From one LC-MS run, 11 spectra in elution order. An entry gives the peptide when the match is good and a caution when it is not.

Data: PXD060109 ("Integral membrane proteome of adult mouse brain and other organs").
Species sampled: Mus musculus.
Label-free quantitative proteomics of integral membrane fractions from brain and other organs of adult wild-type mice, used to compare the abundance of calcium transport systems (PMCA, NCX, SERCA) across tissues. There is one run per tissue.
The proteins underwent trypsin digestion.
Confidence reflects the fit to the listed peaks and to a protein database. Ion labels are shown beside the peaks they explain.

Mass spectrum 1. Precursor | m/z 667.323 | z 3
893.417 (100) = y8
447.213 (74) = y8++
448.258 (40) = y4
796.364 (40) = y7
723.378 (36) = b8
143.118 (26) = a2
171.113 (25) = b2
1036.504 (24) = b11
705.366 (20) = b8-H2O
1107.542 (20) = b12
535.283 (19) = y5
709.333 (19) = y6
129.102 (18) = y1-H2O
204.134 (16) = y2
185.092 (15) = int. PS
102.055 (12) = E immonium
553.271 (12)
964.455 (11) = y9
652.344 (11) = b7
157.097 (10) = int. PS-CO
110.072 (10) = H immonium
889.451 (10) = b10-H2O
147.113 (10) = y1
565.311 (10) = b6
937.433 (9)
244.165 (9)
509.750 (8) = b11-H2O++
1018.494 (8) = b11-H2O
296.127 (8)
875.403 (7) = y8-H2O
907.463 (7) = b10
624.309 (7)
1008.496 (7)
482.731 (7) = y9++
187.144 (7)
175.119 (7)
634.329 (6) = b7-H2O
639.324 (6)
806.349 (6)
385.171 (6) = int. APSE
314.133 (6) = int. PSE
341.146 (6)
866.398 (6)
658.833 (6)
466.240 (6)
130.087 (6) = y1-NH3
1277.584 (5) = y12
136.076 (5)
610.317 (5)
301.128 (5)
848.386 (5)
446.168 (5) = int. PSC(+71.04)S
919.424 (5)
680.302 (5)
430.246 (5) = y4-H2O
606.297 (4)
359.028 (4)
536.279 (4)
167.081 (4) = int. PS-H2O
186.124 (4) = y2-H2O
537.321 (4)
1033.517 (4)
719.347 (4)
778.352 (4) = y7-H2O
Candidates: {"VASVAHSAPSEAPSC(+71.04)SPFGK": "75%"}

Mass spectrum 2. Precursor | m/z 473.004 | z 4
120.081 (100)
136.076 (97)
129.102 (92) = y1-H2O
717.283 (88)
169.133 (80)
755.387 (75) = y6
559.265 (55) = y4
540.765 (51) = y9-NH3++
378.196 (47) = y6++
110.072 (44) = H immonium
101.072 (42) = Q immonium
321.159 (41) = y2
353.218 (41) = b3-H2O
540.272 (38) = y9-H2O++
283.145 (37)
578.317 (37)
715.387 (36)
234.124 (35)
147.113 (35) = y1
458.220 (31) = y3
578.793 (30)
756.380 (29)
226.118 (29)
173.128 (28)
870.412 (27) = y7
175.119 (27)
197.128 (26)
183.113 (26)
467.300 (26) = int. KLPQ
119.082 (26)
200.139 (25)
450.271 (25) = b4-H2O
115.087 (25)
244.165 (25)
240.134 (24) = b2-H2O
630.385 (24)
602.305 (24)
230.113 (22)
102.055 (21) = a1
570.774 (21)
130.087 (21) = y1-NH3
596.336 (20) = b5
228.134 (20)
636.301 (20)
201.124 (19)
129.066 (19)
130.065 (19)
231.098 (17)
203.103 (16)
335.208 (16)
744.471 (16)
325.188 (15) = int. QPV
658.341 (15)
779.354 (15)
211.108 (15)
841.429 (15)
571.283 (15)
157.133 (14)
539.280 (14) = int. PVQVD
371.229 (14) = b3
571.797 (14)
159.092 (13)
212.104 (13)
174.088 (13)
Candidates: {"EKLPQPVQVDPVTHC(+71.04)K": "75%"}

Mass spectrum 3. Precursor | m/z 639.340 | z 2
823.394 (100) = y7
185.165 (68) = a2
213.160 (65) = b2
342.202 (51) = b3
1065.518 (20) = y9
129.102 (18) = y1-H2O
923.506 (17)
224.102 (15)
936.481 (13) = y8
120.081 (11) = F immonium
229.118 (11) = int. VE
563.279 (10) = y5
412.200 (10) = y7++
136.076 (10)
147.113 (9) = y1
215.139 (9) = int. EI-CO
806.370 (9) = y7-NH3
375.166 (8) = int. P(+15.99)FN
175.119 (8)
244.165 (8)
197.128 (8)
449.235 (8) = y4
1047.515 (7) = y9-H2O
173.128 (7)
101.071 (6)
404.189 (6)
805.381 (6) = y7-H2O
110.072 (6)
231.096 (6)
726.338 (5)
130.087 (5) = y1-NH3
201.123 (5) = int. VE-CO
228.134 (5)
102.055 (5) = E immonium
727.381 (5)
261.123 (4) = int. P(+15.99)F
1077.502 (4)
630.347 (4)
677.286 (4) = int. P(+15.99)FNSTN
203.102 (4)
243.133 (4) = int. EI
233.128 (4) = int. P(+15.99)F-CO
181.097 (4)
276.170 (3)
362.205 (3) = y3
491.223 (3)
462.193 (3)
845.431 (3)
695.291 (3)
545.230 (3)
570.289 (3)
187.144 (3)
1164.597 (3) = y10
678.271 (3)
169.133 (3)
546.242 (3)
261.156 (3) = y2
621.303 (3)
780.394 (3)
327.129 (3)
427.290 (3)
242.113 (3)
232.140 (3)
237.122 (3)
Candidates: {"IVEIP(+15.99)FNSTNK": "50%"}

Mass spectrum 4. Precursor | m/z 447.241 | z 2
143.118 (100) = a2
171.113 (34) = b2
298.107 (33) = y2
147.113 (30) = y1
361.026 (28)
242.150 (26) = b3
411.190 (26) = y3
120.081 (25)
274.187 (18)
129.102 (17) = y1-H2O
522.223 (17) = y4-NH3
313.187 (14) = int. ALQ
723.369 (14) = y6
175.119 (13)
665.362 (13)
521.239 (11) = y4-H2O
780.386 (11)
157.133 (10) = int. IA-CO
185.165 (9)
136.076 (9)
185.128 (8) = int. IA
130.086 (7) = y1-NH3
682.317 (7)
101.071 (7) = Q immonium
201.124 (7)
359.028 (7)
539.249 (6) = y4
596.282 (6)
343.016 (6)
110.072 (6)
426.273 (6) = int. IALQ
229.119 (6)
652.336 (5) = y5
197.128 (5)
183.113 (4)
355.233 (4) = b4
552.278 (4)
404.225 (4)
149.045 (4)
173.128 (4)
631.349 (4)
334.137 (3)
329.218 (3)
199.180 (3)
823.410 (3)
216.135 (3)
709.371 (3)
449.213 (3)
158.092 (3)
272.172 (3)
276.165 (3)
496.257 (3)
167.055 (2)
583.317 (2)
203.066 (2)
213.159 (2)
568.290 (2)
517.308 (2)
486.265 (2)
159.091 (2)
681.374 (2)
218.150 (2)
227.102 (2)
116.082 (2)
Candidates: {"GIALQLC(+47.98)K": "90%"}
Bonds covered: 6 of 7; From protein: Dehydrogenase/reductase SDR family member 1 (Dhrs1, Q99L04); Location: 22-29

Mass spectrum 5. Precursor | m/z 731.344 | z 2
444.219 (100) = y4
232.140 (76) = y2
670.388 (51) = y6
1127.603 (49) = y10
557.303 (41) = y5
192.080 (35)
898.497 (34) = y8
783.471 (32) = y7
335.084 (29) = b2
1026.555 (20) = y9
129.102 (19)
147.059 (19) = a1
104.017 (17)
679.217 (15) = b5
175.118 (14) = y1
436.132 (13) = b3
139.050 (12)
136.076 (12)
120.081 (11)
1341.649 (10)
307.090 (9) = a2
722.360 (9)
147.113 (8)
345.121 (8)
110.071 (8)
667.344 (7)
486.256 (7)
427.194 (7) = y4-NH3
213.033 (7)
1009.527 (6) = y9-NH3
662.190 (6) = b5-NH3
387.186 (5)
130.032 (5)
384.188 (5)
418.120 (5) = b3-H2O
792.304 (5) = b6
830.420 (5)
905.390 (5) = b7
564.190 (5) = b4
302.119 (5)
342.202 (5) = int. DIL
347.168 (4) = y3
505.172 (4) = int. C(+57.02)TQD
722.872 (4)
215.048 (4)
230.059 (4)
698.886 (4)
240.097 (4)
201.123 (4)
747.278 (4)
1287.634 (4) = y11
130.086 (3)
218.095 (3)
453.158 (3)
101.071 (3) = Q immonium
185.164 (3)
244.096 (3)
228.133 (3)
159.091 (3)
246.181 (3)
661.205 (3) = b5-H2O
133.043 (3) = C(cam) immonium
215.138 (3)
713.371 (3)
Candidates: {"C(+71.04)C(+57.02)TQDILLPDGR": "90%"}
Bonds covered: 11 of 11

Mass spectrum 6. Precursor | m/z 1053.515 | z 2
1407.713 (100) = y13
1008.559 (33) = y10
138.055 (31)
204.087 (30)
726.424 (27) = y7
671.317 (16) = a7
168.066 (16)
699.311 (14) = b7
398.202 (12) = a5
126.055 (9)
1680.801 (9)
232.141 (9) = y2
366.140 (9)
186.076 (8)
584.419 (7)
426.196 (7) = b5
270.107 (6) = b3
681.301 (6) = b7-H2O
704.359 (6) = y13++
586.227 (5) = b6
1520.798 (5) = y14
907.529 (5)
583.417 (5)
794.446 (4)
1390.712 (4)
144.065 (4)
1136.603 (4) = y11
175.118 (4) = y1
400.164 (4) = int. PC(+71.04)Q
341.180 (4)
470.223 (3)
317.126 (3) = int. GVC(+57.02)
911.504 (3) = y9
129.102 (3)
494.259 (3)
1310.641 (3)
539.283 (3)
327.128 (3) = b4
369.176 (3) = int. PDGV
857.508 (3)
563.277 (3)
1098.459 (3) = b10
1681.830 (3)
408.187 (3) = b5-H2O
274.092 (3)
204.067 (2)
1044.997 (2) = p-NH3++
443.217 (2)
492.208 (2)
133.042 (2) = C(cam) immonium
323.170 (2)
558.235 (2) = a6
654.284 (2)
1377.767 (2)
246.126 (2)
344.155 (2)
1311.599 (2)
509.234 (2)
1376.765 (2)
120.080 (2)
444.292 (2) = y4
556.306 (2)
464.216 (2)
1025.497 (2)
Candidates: {"GPDGVC(+57.02)IPC(+71.04)QPGQPGQLVGR": "75%"}

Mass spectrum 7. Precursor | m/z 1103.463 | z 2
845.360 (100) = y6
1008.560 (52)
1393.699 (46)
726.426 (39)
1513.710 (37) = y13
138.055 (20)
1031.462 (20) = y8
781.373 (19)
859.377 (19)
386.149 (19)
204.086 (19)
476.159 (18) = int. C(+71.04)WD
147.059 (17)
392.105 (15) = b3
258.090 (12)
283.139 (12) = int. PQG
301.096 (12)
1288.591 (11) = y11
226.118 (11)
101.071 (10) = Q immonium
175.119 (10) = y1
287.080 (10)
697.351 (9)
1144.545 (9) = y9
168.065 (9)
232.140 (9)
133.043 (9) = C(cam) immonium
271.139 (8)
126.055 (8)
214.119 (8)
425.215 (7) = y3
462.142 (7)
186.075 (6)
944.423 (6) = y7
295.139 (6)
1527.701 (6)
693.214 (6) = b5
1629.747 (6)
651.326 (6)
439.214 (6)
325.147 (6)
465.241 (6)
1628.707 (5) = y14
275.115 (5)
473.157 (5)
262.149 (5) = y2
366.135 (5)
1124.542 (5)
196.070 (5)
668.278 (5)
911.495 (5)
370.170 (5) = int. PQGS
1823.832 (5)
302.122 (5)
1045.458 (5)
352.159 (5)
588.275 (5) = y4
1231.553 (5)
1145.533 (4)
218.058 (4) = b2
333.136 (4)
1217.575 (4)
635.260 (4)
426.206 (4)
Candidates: {"GC(+57.02)C(+71.04)WDPQGSISVPC(+57.02)YYSR": "90%"}
Bonds covered: 13 of 17; From protein: Sucrase-isomaltase, intestinal (Mgam, A0A571BF69); Location: 91-108

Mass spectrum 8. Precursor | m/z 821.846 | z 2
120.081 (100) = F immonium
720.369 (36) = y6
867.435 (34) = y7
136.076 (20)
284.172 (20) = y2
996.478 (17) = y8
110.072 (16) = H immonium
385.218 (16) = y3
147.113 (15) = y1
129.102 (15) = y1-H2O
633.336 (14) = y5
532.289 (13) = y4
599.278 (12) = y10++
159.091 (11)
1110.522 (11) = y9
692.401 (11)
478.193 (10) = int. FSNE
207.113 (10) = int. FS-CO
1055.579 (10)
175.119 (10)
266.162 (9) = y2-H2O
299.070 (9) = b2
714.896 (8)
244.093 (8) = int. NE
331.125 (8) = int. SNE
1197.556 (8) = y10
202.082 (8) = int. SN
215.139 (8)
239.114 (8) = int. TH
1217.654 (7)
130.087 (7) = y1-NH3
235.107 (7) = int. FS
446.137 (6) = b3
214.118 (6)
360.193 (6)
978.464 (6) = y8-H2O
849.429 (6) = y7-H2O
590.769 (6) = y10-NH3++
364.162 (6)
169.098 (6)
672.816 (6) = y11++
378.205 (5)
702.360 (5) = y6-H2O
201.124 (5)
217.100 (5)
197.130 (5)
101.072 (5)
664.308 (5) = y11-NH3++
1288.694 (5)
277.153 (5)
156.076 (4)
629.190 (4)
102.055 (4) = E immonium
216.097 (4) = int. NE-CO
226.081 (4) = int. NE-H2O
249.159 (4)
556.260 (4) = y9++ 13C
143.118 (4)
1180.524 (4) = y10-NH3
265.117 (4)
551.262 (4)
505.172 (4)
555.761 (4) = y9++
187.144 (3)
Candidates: {"FC(+47.98)FSNEFSTFTHK": "90%"}
Bonds covered: 11 of 12; From protein: Transmembrane emp24 domain-containing protein 7 (Tmed7, D3YZZ5); Location: 108-120

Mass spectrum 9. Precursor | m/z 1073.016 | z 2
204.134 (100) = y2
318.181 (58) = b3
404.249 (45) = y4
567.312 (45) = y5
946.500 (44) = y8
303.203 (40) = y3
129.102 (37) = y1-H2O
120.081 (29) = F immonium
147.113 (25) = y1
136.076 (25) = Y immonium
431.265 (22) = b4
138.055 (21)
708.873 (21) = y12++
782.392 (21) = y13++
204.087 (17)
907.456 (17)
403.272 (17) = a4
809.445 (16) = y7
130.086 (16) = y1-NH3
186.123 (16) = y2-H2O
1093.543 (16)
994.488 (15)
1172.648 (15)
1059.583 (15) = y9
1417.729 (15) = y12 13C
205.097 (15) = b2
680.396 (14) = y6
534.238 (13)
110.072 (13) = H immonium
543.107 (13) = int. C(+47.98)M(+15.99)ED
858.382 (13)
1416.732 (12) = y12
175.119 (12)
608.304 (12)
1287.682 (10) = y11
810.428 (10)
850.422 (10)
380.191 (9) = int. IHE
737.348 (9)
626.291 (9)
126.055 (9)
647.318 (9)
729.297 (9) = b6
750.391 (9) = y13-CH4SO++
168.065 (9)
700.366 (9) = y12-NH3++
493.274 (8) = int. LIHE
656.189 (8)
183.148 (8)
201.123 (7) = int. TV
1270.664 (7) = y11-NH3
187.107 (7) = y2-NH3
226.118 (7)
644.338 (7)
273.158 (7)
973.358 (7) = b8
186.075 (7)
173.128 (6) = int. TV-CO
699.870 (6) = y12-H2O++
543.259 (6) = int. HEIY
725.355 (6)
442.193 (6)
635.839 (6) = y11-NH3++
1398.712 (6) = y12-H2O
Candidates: {"FGIIC(+47.98)M(+15.99)EDLIHEIYTVGK": "90%"}
Bonds covered: 16 of 17; From protein: Large ribosomal subunit protein uL30 (Rpl7, P14148); Location: 204-221

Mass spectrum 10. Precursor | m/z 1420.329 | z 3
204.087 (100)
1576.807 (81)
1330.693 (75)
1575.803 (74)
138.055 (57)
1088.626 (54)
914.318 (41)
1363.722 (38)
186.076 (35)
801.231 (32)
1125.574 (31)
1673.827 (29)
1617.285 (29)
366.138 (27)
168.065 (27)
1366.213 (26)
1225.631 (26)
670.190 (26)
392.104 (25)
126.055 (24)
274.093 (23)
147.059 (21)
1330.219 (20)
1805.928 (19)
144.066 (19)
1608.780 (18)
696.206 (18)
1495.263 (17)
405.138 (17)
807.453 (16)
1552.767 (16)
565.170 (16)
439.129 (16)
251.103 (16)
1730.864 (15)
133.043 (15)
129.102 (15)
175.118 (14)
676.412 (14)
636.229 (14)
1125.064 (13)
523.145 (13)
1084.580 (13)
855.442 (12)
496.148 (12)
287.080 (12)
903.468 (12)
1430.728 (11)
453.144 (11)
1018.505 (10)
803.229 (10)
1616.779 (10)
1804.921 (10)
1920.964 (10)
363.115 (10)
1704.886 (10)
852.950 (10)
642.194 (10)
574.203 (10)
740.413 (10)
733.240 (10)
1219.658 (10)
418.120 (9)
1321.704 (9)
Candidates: unassigned

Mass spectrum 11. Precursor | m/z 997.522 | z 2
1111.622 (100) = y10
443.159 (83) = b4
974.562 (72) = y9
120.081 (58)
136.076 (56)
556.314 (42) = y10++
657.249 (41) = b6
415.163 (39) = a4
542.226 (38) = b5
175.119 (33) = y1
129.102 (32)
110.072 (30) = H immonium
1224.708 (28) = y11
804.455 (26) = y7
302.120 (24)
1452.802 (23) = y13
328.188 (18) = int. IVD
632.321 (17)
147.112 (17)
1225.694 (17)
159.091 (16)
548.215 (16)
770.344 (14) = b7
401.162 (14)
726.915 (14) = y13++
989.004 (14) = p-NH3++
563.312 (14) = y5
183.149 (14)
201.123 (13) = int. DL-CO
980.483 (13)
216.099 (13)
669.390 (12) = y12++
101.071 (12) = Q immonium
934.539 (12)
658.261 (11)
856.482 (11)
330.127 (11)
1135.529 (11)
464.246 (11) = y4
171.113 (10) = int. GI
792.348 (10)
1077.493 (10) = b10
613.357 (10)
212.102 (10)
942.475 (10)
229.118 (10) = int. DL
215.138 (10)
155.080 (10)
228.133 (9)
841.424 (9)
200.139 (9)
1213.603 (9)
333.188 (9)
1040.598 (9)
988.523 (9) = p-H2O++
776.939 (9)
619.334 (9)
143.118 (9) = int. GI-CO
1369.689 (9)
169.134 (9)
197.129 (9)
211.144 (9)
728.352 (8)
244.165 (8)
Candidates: {"C(+39.99)DAIVDLIHGIQIVSTTR": "70%"}